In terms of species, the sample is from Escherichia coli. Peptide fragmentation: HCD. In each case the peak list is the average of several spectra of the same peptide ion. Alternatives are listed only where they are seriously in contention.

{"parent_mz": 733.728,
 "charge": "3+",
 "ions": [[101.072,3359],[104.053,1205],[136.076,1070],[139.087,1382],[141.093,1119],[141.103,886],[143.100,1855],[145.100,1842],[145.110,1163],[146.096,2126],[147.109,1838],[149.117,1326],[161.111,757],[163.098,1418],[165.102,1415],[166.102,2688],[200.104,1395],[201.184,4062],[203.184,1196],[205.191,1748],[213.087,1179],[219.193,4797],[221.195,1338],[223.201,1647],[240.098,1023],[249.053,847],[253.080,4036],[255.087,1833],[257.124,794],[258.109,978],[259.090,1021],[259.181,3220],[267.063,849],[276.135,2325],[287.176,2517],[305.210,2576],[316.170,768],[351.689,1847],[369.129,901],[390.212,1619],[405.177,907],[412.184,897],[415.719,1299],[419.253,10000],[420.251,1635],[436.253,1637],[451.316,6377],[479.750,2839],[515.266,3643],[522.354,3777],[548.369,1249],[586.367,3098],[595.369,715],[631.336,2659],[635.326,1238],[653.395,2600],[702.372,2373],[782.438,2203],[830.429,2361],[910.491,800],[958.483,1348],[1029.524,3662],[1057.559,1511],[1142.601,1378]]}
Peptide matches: {"(itraq8)-NPDAQQAIFQEMAK(itraq8)": "99%"}
Modified residues: an iTRAQ 8-plex tag on the N-terminus and an iTRAQ 8-plex tag on K14
Chemical formula: C82[13C]14H155N25[15N]2O29S
Bonds covered: 12 of 13
From protein: ATP-dependent RNA helicase HrpA (hrpA, P43329)
Order taken from the database: P2-D3
Assignments:
b1 419.253
y1 451.316
y2 522.354
b7 1029.524
Imm-Q 101.072
b3 631.336
y3 653.395
whole tag 305.210
b4 702.372
b5 830.429
y4 782.438
b1 isotope 420.251
y6 1057.559
b8 1142.601
b6 958.483
Imm-M 104.053
int FQE 405.177
int PDAQ 412.184
y5 910.491